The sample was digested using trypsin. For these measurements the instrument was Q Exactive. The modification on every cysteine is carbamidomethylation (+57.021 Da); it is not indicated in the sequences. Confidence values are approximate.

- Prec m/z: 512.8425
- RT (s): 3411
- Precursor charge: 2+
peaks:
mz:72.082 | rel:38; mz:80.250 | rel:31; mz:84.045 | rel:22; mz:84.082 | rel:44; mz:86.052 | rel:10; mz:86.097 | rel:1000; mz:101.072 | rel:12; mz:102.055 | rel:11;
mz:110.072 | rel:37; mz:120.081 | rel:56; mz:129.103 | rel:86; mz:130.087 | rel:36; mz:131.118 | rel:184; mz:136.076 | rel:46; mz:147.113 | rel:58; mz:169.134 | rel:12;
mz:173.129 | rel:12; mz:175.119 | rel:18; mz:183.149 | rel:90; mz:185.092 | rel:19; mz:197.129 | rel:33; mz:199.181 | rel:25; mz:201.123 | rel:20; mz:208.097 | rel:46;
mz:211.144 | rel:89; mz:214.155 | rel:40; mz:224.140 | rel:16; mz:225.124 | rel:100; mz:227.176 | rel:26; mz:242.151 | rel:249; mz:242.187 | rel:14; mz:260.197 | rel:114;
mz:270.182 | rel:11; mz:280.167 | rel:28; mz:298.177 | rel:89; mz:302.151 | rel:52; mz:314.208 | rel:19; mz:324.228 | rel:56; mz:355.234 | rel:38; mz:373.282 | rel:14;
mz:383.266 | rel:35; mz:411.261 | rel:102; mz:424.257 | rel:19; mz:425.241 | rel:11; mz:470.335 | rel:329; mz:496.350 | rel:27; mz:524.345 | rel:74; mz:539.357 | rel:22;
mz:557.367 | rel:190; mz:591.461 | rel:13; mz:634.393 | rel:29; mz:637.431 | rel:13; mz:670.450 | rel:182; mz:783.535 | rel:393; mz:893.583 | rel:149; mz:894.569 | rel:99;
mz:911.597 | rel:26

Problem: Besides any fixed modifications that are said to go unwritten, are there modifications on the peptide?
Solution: No reportable modification.

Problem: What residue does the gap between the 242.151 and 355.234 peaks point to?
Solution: Between the peaks lies a gap of 113.083, matching leucine or isoleucine (L/I), for which the residue mass is 113.084.

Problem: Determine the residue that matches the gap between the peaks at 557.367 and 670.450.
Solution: The spacing comes out at 113.083. That corresponds to leucine or isoleucine (L/I), residue mass 113.084.

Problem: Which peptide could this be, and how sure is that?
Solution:
  IQLLSPIIK (99%)

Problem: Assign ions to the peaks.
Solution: {"imm. Q-NH3": 84.045, "imm. K-NH3": 84.082, "imm. L/I": 86.097, "imm. Q": 101.072, "y1-H2O": 129.103, "y1-NH3": 130.087, "y1": 147.113, "internal-LS-CO": 173.129, "internal-PI-CO": 183.149, "internal-SP": 185.092, "internal-LL-CO": 199.181, "internal-LS": 201.123, "internal-PI": 211.144, "a2": 214.155, "b2-H2O": 224.140, "b2-NH3": 225.124, "internal-LL": 227.176, "b2": 242.151, "y2-H2O": 242.187, "y2": 260.197, "y5-H2O^2+": 270.182, "internal-LSP-H2O": 280.167, "internal-LSP": 298.177, "internal-LLS": 314.208, "internal-PII": 324.228, "b3": 355.234, "y3": 373.282, "y7-H2O^2+": 383.266, "internal-LLSP": 411.261, "y4": 470.335, "y5-H2O": 539.357, "y5": 557.367, "b6-H2O": 634.393, "y6": 670.450, "y7": 783.535, "y8-H2O": 893.583, "y8-NH3": 894.569, "y8": 911.597}

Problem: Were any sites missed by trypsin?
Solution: No, none.